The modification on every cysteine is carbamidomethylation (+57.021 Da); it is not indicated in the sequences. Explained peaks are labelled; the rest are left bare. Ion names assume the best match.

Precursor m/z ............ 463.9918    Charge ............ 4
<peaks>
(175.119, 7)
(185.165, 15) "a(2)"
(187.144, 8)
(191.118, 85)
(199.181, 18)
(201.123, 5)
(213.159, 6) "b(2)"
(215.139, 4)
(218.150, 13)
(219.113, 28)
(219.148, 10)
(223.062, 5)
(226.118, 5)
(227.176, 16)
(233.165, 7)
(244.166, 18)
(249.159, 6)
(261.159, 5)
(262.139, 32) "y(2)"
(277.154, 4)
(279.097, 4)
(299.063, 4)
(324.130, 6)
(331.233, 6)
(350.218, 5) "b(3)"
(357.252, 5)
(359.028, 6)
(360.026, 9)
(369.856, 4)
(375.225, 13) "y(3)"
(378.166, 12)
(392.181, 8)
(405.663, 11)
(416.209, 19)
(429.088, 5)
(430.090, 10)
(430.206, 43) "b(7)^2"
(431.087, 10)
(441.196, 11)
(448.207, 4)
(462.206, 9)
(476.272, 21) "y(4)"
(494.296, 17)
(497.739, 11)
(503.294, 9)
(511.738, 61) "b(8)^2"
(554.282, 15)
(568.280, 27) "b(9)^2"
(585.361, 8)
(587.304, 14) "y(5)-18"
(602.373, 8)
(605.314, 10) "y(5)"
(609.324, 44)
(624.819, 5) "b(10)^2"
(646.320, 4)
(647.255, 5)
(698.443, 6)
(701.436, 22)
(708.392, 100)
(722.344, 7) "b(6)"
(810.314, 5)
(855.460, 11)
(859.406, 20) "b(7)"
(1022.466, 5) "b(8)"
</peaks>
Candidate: VIHENEHYIIETLDK
Certainty: 0.99
Modifications: none; Precursor error: +0.8 ppm; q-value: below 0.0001; Source protein: Metallophosphoesterase TT1561-like domain-containing protein (aq_1956, O67769); Measured neutral mass: 1851.938 Da; Order not fixed by the main ion series: V1-I2, E4-E6, D14-K15

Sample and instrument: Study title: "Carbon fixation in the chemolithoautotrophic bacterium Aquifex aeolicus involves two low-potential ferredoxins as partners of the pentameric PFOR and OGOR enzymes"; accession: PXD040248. The sample was prepared from Aquifex aeolicus. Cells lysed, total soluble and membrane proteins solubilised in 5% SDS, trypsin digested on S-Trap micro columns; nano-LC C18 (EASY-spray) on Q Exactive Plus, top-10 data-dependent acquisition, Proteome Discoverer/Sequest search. Experimental condition: strain: VF5; material: cells; medium: SME mineral medium with thiosulfate under H2/CO2; time: late exponential phase; extract: total protein extract (5% SDS), S-Trap digestion. Proteins were subjected to digestion with trypsin. Fragmentation mode: HCD.